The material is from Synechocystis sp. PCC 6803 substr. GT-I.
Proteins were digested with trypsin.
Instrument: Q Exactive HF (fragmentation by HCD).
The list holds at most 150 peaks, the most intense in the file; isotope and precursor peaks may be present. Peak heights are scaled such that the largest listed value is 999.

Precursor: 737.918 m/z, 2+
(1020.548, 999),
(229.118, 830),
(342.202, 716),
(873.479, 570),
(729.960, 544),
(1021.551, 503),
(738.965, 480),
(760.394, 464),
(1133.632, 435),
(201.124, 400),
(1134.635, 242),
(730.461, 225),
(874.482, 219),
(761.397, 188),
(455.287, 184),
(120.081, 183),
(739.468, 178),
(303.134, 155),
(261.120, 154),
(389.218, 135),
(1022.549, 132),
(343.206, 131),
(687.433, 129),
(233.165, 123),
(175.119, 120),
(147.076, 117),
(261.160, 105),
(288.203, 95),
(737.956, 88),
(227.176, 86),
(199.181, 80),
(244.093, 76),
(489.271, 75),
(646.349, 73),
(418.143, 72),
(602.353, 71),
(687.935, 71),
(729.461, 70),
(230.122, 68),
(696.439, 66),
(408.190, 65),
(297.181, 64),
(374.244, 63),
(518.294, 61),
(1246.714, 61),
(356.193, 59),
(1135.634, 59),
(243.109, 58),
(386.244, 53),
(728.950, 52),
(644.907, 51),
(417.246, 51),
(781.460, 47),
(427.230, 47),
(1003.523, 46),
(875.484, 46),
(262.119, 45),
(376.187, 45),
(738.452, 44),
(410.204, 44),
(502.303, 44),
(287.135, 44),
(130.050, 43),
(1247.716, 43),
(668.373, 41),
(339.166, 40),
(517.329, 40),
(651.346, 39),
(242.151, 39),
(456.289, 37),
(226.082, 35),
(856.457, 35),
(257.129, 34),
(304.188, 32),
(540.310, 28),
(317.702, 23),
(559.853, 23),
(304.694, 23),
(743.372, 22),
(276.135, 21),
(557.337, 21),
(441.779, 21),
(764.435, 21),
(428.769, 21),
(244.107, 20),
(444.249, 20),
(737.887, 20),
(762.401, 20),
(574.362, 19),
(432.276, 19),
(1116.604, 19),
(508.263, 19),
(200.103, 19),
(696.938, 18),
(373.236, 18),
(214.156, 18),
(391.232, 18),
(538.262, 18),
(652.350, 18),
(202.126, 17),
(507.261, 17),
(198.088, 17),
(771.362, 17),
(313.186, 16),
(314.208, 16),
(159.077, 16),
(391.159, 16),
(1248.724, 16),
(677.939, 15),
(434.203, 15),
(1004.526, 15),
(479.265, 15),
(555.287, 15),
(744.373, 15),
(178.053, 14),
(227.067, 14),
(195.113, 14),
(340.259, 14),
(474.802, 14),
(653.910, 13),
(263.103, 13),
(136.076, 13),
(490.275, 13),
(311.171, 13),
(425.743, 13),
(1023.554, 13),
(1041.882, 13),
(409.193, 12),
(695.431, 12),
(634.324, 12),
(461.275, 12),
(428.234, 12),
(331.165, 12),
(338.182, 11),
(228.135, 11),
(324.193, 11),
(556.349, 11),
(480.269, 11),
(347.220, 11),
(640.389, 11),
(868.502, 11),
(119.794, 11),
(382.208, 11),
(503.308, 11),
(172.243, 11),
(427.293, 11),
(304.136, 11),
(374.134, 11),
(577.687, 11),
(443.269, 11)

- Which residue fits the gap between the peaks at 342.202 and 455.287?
  The distance between the peaks is 113.085, which fits the residue mass of leucine or isoleucine (L/I), 113.084.

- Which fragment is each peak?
  175.119 = y1 +R | 288.203 = y2 +L | 417.246 = y3 +E | 518.294 = y4 +T | 646.349 = y5 +Q | 760.394 = y6 +N | 873.479 = y7 +I | 1020.548 = y8 +F | 1133.632 = y9 +L | 1246.714 = y10 +L | 229.118 = b2 +DL | 342.202 = b3 +L | 455.287 = b4 +L | 602.353 = b5 +F | 743.372 = y6-NH3 | 856.457 = y7-NH3 | 1003.523 = y8-NH3 | 1116.604 = y9-NH3 | 324.193 = b3-H2O | 201.124 = a2 | 314.208 = a3 | 427.293 = a4 | 574.362 = a5 | 199.181 = LL-CO internal | 227.176 = LL internal | 228.135 = IN internal | 233.165 = LF-CO internal | 243.109 = NQ internal | 261.160 = LF internal | 340.259 = LLL internal | 356.193 = INQ internal | 374.244 = LLF internal | 120.081 = imm. F | 202.126 = a2+i | 230.122 = b2+i | 343.206 = b3+i | 456.289 = b4+i | 744.373 = y6-NH3+i | 761.397 = y6+i | 762.401 = y6+2i | 874.482 = y7+i | 875.484 = y7+2i | 1004.526 = y8-NH3+i | 1021.551 = y8+i | 1022.549 = y8+2i | 1023.554 = y8+3i | 1134.635 = y9+i | 1135.634 = y9+2i | 1247.716 = y10+i | 1248.724 = y10+2i

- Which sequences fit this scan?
  DLLLFINQTELR
Conf.: near certain, 99%

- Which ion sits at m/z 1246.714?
  m/z 1246.714 is identified as y10, representing the last 10 residues (LLFINQTELR), charge 1+.

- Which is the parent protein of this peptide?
  Slr0209 protein (slr0209, Q55782), residues 112 to 123.

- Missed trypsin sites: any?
  No, none.